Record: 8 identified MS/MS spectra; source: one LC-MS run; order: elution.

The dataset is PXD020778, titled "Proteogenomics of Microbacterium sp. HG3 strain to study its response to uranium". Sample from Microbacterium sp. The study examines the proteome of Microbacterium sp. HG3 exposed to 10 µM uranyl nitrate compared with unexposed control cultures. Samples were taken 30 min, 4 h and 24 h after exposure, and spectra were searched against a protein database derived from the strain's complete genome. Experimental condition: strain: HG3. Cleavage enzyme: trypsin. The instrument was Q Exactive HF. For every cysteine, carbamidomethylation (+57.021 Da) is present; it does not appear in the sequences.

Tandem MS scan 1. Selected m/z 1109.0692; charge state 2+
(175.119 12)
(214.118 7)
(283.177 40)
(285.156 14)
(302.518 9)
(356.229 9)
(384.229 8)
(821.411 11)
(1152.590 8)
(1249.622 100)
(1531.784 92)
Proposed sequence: AAAAVNSTPGKPPYAPYISADR, 0.90
Ions assigned:
| m/z | ion |
|---|---|
| 175.12 | y1 |
| 214.12 | b3 |
| 283.18 | PGK internal |
| 285.16 | b4 |
| 356.23 | a5 |
| 384.23 | b5 |
| 821.41 | y7 |
| 1152.59 | y10 |
| 1249.62 | y11 |
| 1531.78 | y14 |

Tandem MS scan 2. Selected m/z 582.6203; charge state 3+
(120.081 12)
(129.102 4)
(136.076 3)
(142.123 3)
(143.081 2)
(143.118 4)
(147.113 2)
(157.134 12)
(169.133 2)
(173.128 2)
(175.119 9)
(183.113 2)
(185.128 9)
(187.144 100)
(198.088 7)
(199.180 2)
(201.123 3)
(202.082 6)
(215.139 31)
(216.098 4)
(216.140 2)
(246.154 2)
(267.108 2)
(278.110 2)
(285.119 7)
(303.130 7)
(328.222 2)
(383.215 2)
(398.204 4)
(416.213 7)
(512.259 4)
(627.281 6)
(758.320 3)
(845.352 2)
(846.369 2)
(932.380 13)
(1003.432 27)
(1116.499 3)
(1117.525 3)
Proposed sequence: TLLSNTIASSMDEHAR, 0.99
Ions assigned:
| m/z | ion |
|---|---|
| 157.13 | IA-CO internal |
| 173.13 | LS-CO internal |
| 175.12 | y1 |
| 183.11 | LS-H2O internal |
| 185.13 | IA internal |
| 187.14 | a2 |
| 198.09 | NT-H2O internal |
| 201.12 | LS internal |
| 202.08 | SN internal |
| 215.14 | b2 |
| 216.10 | NT internal |
| 216.14 | b2 M+1 |
| 246.15 | y2 |
| 267.11 | EH internal |
| 285.12 | SNT-H2O internal |
| 303.13 | SNT internal |
| 328.22 | b3 |
| 383.22 | y3 |
| 416.21 | LSNT internal |
| 512.26 | y4 |
| 627.28 | y5 |
| 758.32 | y6 |
| 845.35 | y7 |
| 932.38 | y8 |
| 1003.43 | y9 |
| 1116.50 | y10 |

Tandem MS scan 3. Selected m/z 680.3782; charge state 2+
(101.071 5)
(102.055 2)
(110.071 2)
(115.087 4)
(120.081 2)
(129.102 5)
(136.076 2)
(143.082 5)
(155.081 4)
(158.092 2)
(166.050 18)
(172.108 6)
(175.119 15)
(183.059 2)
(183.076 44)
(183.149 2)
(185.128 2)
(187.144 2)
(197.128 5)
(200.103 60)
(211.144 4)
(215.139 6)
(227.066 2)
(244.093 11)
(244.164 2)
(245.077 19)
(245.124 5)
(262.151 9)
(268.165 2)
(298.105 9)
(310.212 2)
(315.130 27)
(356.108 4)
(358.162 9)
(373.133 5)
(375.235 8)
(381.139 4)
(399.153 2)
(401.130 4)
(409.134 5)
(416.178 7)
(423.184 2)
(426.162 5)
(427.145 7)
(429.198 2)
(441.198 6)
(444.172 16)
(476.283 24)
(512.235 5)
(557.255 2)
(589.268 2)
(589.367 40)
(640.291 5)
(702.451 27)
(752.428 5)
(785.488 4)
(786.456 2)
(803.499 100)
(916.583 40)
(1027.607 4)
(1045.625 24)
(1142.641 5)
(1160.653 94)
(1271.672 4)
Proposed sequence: AQDEITILTLSR, 0.99
Ions assigned:
| m/z | ion |
|---|---|
| 101.07 | imm Q |
| 102.06 | imm E |
| 158.09 | y1-NH3 |
| 172.11 | a2 |
| 175.12 | y1 |
| 183.08 | b2-NH3 |
| 187.14 | IT-CO internal |
| 197.13 | IT-H2O internal |
| 200.10 | b2 |
| 215.14 | IT internal |
| 227.07 | DE-H2O internal |
| 244.09 | QD internal |
| 245.08 | DE internal |
| 245.12 | y2-NH3 |
| 262.15 | y2 |
| 298.11 | b3-NH3 |
| 315.13 | b3 |
| 358.16 | DEI internal |
| 373.13 | QDE internal |
| 375.24 | y3 |
| 416.18 | a4 |
| 426.16 | b4-H2O |
| 427.15 | b4-NH3 |
| 444.17 | b4 |
| 476.28 | y4 |
| 557.26 | b5 |
| 589.37 | y5 |
| 640.29 | b6-H2O |
| 702.45 | y6 |
| 785.49 | y7-H2O |
| 803.50 | y7 |
| 916.58 | y8 |
| 1027.61 | y9-H2O |
| 1045.63 | y9 |
| 1142.64 | y10-H2O |
| 1160.65 | y10 |

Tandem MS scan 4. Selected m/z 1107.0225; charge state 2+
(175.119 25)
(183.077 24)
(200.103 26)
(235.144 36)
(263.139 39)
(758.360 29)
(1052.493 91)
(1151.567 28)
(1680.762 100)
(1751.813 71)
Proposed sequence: YVAQAGGTENAVFFESFYGR, 0.90
Ions assigned:
| m/z | ion |
|---|---|
| 175.12 | y1 |
| 200.10 | AQ internal |
| 235.14 | a2 |
| 263.14 | b2 |
| 758.36 | y6 |
| 1052.49 | y8 |
| 1151.57 | y9 |
| 1680.76 | y15 |
| 1751.81 | y16 |

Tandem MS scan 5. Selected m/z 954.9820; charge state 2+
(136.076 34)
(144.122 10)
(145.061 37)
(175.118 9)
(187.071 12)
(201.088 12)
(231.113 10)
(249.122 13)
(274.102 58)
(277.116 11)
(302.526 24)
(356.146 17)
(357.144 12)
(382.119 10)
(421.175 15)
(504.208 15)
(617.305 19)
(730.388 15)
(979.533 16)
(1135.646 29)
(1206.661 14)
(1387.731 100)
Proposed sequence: SGEFTPYANVILHAGVAY, 0.90
Ions assigned:
| m/z | ion |
|---|---|
| 136.08 | imm Y |
| 145.06 | b2 |
| 187.07 | GE internal |
| 231.11 | FT-H2O internal |
| 249.12 | FT internal |
| 274.10 | b3 |
| 277.12 | EF internal |
| 421.18 | b4 |
| 504.21 | b5-H2O |
| 617.31 | y6 |
| 730.39 | y7 |
| 1387.73 | y13 |

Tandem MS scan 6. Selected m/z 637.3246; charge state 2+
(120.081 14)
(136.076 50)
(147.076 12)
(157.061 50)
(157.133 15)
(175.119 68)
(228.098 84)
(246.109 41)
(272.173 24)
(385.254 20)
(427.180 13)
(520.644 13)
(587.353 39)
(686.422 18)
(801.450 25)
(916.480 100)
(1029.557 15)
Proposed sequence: (pyro)-QLSDYDAILPR, 0.90
Ions assigned:
| m/z | ion |
|---|---|
| 136.08 | imm Y |
| 175.12 | y1 |
| 272.17 | y2 |
| 385.25 | y3 |
| 427.18 | b4 |
Likely also present: SSALDDVLDAIR/2 at m/z 637.83, with b3 246.11, y5 587.35, y6 686.42, y7 801.45, y9 1029.56

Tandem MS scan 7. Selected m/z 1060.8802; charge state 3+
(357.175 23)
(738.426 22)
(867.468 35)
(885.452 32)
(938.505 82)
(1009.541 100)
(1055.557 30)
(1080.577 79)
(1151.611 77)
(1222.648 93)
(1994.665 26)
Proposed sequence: TLTGFEHVAVALADGLESFAAAAAEGAVLGGHK, 0.90
Ions assigned:
| m/z | ion |
|---|---|
| 357.18 | LADG internal |
| 738.43 | y8 |
| 867.47 | y9 |
| 885.45 | b8 |
| 938.51 | y10 |
| 1009.54 | y11 |
| 1055.56 | b10 |
| 1080.58 | y12 |
| 1151.61 | y13 |
| 1222.65 | y14 |

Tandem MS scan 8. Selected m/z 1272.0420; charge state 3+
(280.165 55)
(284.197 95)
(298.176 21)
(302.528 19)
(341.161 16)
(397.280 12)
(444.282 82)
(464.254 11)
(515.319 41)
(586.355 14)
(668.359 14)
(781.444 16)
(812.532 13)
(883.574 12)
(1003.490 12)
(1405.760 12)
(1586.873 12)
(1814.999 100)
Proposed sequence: IAVLPDATPIAASANPSPLSIPWGLSDYLALLAAPLSK, 0.90
Ions assigned:
| m/z | ion |
|---|---|
| 280.17 | SPL-H2O internal |
| 284.20 | b3 |
| 298.18 | SPL internal |
| 341.16 | PWG internal |
| 397.28 | b4 |
| 444.28 | y4 |
| 515.32 | y5 |
| 586.36 | y6 |
| 781.44 | b8 |
| 1405.76 | b15 |
| 1815.00 | y17 |